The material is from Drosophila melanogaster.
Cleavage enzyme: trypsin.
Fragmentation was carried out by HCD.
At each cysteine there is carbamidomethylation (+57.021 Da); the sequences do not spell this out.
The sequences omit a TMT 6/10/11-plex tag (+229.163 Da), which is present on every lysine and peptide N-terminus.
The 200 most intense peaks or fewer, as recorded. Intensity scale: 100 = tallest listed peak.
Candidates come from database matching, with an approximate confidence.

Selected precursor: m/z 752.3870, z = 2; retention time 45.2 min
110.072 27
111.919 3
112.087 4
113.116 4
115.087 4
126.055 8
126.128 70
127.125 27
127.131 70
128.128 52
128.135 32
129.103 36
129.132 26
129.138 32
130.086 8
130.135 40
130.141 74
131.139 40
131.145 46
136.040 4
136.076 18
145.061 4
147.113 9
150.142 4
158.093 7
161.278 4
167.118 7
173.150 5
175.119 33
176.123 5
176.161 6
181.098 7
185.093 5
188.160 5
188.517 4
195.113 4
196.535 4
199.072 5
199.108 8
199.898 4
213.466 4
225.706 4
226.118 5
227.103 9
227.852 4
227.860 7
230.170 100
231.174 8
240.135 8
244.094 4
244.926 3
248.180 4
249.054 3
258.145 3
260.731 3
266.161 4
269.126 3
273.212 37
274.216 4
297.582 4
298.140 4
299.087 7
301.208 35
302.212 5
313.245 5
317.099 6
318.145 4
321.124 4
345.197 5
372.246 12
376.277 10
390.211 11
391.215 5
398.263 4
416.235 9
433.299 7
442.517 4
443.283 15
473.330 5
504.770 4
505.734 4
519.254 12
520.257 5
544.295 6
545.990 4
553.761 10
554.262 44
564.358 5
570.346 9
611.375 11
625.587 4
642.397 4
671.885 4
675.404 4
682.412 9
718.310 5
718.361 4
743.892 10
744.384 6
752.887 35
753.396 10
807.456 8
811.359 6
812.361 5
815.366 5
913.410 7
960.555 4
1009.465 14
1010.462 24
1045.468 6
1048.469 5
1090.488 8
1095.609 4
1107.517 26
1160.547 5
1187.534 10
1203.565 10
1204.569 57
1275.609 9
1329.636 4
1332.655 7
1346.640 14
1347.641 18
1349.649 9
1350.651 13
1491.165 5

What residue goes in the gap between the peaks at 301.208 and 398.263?
Taking the difference yields 97.055, in agreement with proline (P), residue mass 97.053.

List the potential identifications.
APPPTYEESQR
How sure: 0.99

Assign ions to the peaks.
{"112.09": "immonium R-NH3", "126.13": "reporter ion", "127.13": "reporter ion", "127.13": "reporter ion", "128.13": "reporter ion", "128.14": "reporter ion", "129.13": "reporter ion", "129.14": "reporter ion", "130.14": "reporter ion", "130.14": "reporter ion", "131.14": "reporter ion", "131.15": "reporter ion", "136.08": "immonium Y", "158.09": "y1-NH3", "175.12": "y1", "176.12": "y1 iso1", "230.17": "intact tag", "231.17": "intact tag iso1", "273.21": "a1", "274.22": "a1 iso1", "301.21": "b1", "302.21": "b1 iso1", "390.21": "y3", "391.22": "y3 iso1", "398.26": "b2", "519.25": "y4", "520.26": "y4 iso1", "553.76": "y9²⁺", "675.40": "b5-H2O", "811.36": "y6", "812.36": "y6 iso1", "1009.47": "y8", "1203.57": "y10"}